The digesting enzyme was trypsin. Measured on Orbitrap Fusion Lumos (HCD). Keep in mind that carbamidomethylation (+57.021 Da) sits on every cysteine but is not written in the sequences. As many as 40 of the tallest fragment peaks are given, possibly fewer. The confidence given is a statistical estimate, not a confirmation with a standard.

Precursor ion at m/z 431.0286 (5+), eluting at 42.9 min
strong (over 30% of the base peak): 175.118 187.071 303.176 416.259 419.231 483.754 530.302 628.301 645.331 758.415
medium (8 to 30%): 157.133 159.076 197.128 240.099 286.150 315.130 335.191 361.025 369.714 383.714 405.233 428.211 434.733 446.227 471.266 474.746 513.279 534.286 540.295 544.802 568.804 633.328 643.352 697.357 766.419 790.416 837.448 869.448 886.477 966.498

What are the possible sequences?
1. KKHADSVAELGEQIDNLQR (prob. 99%)

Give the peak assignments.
{"y1": 175.118, "y2": 303.176, "y3": 416.259, "y4": 530.302, "y5": 645.331, "y6": 758.415, "y7": 886.477, "b7": 766.419, "b7 2+": 383.714, "b8": 837.448, "b8 2+": 419.231, "b9": 966.498, "b9 2+": 483.754, "b10 2+": 540.295, "b11 2+": 568.804, "b12 2+": 633.328, "b13 2+": 697.357, "y2-NH3": 286.150, "y4-NH3": 513.279, "y5-NH3": 628.301, "y7-NH3": 869.448, "y7-H2O 2+": 434.733, "b9-H2O 2+": 474.746, "int. AD-CO": 159.076, "int. AD": 187.071, "int. GEQ": 315.130, "int. LGEQ": 428.211}

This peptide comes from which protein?
Myosin-2 (Myh2, G3UW82), residues 1201 to 1219; number of other genes with the same peptide: 5.

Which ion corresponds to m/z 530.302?
m/z 530.302 is assigned as y4, that is, the last 4 residues (NLQR), charge 1+.